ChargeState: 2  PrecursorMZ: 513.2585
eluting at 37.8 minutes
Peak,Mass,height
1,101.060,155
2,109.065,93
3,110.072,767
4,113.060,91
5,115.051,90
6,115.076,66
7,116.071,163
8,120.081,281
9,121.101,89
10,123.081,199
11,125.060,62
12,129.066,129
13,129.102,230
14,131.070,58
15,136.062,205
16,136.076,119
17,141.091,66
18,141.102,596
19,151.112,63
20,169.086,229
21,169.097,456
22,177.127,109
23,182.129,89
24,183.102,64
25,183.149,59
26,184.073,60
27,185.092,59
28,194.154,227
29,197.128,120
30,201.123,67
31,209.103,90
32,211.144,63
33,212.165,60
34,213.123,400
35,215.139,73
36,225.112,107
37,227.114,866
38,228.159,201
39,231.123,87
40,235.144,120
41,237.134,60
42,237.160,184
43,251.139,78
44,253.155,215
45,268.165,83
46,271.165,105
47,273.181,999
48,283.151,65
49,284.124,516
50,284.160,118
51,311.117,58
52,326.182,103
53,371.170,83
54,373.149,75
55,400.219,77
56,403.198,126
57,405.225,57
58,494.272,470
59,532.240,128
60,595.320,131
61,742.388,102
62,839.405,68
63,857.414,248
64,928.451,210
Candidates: {"PADFTPAVHA": "99%"}
Mods: none
Elemental formula: C47H68N12O14
Calculated mass: 1024.4978 Da
Mass error: +4.5 ppm
Bond coverage: 7 of 9
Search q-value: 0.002
Residues whose order the peaks leave open: P6-A7, H9-A10
Fragment assignments: y2+ = 227.11; y3+ = 326.18; y5+ = 494.27; y6+ = 595.32; y7+ = 742.39; y8+ = 857.41; y9+ = 928.45; b2+ = 169.10; b3+ = 284.12; b5+ = 532.24; y2-H2O+ = 209.10; y8-H2O+ = 839.41; a2+ = 141.10; internal VH = 237.13; internal PAV = 268.17; internal PAVH = 405.23; immonium H = 110.07; immonium F = 120.08

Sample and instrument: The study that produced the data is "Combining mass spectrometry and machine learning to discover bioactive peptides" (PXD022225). The sample analysed here came from Mus musculus. Was there a digestion step? No, the peptides were measured without protease treatment. The technique used to fragment the peptides was HCD.